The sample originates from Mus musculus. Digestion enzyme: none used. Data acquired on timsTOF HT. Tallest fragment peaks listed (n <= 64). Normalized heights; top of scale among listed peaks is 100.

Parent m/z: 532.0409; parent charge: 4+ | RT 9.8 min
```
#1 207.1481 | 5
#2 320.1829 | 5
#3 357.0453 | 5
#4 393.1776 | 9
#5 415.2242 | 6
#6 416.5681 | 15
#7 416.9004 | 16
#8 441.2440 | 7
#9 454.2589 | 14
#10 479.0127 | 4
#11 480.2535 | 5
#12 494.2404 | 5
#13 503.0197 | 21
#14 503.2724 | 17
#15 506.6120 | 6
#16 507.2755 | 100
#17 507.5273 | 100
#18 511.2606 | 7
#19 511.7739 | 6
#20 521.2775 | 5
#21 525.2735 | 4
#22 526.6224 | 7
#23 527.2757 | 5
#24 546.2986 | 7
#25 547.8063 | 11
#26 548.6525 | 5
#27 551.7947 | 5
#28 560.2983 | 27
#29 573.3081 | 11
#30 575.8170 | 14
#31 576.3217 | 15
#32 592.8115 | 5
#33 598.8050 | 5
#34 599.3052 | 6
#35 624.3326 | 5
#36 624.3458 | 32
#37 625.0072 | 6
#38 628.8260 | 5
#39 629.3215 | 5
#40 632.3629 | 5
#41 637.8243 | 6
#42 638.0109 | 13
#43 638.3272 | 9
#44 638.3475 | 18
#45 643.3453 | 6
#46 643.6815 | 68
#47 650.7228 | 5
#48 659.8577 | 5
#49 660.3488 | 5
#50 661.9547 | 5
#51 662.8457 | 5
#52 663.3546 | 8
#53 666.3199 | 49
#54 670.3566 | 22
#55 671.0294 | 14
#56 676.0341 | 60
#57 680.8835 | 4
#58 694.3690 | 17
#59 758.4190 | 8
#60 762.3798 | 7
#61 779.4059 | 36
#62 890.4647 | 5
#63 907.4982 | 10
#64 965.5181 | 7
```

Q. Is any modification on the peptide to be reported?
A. The answer is no.

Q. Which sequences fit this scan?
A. VPGGGNKKIETHKLTFREN
Estimated confidence: high, 99%

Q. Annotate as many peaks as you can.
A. 454.2589 = y7++; 507.2755 = y18++++; 507.5273 = y18++++ 13C; 511.2606 = internal-PGGGNK; 548.6525 = y13+++; 573.3081 = y9++; 628.8260 = y10-H2O++; 629.3215 = y10-NH3++; 637.8243 = y10++; 638.3272 = y10++ 13C; 643.6815 = y17+++; 666.3199 = y5+; 676.0341 = y18+++; 694.3690 = y11++; 758.4190 = y12++; 762.3798 = y6-NH3+; 779.4059 = y6+; 890.4647 = y7-NH3+; 907.4982 = y7+